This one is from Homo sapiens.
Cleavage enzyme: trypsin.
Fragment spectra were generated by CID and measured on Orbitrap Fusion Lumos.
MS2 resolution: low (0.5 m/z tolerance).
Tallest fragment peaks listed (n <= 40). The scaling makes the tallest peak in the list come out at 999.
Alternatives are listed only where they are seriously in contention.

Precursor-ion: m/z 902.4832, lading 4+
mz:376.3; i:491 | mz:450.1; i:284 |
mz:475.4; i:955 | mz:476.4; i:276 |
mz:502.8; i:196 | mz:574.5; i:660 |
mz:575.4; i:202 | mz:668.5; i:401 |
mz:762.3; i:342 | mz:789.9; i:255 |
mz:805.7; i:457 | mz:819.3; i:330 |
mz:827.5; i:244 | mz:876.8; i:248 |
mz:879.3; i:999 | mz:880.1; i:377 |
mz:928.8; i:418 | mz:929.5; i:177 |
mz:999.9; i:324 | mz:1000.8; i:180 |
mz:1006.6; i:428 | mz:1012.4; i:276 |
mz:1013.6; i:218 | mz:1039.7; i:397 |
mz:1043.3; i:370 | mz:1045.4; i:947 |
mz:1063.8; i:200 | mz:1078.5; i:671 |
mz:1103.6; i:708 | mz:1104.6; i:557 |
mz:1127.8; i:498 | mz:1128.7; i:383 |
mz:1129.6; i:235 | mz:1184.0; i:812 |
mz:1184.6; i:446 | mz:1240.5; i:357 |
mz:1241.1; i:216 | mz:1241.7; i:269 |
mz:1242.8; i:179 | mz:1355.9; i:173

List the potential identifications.
1) [TMT6plex]-DAFLEQAVSYQQFVDNPAIIDDPNLVVK[TMT6plex] - 0.99

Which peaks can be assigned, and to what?
376.3: y1; 475.4: y2; 574.5: y3; 450.1: y6 2+; 1013.6: y7; 1128.7: y8; 1241.7: y9; 876.8: y14 2+; 999.9: y16 2+; 1063.8: y17 2+; 1127.8: y18 2+; 502.8: b7 2+; 1103.6: b8; 928.8: b14 2+; 1043.3: b16 2+; 1184.0: b19 2+; 1240.5: b20 2+; 476.4: y2 iso1; 575.4: y3 iso1; 1104.6: b8 iso1; 1129.6: y8 iso1; 1242.8: y9 iso1

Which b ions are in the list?
b7, b8, b14, b16, b19 and b20.

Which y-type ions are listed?
y1, y2, y3, y6, y7, y8, y9, y14, y16, y17 and y18.

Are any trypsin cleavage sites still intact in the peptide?
None.